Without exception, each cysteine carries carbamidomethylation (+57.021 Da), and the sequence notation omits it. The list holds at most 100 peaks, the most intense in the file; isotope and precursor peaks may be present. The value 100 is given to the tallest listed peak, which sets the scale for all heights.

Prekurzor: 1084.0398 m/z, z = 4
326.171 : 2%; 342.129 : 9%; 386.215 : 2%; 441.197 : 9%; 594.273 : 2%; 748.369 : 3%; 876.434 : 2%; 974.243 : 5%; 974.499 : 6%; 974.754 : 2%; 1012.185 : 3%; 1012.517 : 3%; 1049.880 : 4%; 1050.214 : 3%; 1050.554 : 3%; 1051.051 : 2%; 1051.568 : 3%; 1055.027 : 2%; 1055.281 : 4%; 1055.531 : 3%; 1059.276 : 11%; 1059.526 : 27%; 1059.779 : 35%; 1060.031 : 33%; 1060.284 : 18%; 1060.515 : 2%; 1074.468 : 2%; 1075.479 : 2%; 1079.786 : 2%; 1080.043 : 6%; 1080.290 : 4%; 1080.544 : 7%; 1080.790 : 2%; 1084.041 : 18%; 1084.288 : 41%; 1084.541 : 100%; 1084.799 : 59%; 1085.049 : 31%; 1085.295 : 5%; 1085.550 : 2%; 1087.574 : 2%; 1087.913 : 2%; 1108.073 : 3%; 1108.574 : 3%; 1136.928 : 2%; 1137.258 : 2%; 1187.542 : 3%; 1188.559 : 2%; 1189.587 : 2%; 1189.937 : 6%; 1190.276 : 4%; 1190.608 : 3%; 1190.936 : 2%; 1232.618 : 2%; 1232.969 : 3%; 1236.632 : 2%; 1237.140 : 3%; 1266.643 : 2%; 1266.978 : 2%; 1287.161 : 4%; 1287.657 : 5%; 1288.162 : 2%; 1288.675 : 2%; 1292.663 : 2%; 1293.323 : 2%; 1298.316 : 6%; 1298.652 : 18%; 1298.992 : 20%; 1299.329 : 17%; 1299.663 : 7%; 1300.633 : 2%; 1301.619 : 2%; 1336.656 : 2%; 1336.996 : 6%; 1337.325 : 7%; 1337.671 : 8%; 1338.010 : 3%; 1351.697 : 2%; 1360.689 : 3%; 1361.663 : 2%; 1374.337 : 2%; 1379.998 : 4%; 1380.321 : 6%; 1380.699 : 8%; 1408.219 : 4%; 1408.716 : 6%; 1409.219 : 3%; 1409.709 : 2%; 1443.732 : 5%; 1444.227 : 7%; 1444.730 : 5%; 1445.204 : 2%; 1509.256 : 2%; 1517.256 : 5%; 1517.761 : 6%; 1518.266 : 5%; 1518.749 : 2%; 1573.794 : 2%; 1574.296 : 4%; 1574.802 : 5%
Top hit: VPEDPTQCFLLFANQTEKDIILREDLEELQAQYPNR
Confidence: confident, 98%
Runners-up: nothing close
Mods: only the fixed ones; Calculated monoisotopic mass: 4332.1373 Da; Share of listed intensity explained: 75%; Bonds covered: 16 of 35; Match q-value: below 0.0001; Protein: NADH-cytochrome b5 reductase (LOC100752211, G3H3L4); Position in protein: 201-236; Taxon: Cricetulus griseus; Measured neutral mass: 4332.130 Da
Assigned peaks: parent⁴⁺ iso2 1084.541, parent⁴⁺ iso3 1084.799, parent⁴⁺ iso1 1084.288, y35⁴⁺ iso2 1059.779, y35⁴⁺ iso3 1060.031, y35⁴⁺ iso1 1059.526, y32³⁺ iso2 1298.992, y32³⁺ iso1 1298.652, parent⁴⁺ 1084.041, y32³⁺ iso3 1299.329, y35⁴⁺ 1059.276, b4 441.197, internal-PED 342.129, y33³⁺ iso3 1337.671, parent-NH3⁴⁺ iso3 1080.544, y24²⁺ iso1 1444.227, y33³⁺ iso2 1337.325, y25²⁺ iso1 1517.761, y32³⁺ 1298.316, y23²⁺ iso1 1408.716, parent-NH3⁴⁺ iso1 1080.043, y33³⁺ iso1 1336.996, y25²⁺ iso2 1518.266, b22²⁺ iso1 1287.657, y24²⁺ 1443.732, y26²⁺ iso2 1574.802, y24²⁺ iso2 1444.730, y25²⁺ 1517.256, b22²⁺ 1287.161, y26²⁺ iso1 1574.296, y23²⁺ 1408.219, parent-NH3⁴⁺ iso2 1080.290, y18²⁺ 1108.073, y23²⁺ iso2 1409.219, y18²⁺ iso1 1108.574, y6 748.369, b10 1187.542, y11 1360.689, y20²⁺ iso1 1237.140, b3 326.171, y33³⁺ 1336.656, y23²⁺ iso3 1409.709, y20²⁺ 1236.632, y26²⁺ 1573.794, b9 1074.468, y29³⁺ 1189.587, b22²⁺ iso2 1288.162, y3 386.215, b11 1300.633, b22²⁺ iso3 1288.675, y7 876.434, b9 iso1 1075.479, parent-NH3⁴⁺ 1079.786

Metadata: The specimen is from Cricetulus griseus. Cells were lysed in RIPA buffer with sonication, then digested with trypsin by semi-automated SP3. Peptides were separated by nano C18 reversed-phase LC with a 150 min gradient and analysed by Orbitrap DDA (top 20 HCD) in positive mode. Recorded for this sample: strain: CHO-K1 (monoclonal antibody producing); material: cells; medium: SFM-II; treatment: 37 °C (no shift). Cleavage enzyme: trypsin. Fragmentation: HCD; instrument: Orbitrap Eclipse.